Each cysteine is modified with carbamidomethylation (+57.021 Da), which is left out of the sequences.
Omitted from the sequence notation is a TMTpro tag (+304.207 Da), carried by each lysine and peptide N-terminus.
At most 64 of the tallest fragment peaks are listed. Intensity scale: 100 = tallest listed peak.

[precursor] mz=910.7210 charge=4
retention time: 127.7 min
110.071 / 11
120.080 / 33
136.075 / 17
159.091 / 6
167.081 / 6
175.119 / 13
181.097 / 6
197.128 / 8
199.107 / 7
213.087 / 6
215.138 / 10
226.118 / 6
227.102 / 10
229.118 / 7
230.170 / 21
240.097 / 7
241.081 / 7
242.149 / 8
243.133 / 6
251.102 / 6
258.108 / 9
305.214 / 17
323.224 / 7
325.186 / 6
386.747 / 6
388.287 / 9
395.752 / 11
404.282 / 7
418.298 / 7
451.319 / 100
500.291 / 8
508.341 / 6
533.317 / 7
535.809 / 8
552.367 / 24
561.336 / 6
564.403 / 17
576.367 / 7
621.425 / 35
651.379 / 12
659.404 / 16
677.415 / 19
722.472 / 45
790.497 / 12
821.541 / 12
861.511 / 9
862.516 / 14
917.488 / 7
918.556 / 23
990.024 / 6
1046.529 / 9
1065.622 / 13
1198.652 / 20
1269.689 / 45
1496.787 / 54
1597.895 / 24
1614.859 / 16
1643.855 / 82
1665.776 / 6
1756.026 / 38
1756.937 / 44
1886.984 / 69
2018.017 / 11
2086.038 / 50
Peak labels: y1+ +K 451.32, y2+ +T 552.37, y5+ +DSY 917.49, y6+ +E 1046.53, b3+ +SAL 576.37, b4+ +T 677.42, b5+ +I 790.50, b6+ +Q 918.56, b7+ +F 1065.62, b4-H2O+ 659.40, immonium F 120.08, immonium Y 136.08, cleaved tag 305.21
Proposed peptide: SALTIQFIQSYFVSDYDPTIEDSYTK
Estimated probability: 90%
Chemical formula: C155[13C]14H253N31[15N]4O53 | Monoisotopic mass: 3638.8529 Da | Share of listed intensity explained: 26% | Bonds covered: 9 of 25 | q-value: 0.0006 | Protein match: Ras-related protein R-Ras (Rras, P10833) | Residues: 43-68 | Taxon: Mus musculus | Precursor neutral mass: 3638.855 Da | Order not fixed by the main ion series: S1-L3, I8-I20, D22-Y24
Another precursor seems to contribute: QFAPIHAEAPEFIEMSVEQEILVTGIK [z=4] - y2+ 564.40, y3+ 621.43, b3+ 651.38, y4+ 722.47, y5+ 821.54, b5+ 861.51, b8+ 1198.65, b9+ 1269.69

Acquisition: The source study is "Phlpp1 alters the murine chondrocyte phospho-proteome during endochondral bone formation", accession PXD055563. Sample species: Mus musculus. Conditions of this sample: material: chondrocytes; extract: total protein (unenriched); fraction: 02. Enzyme: trypsin. Run on Orbitrap Fusion Lumos.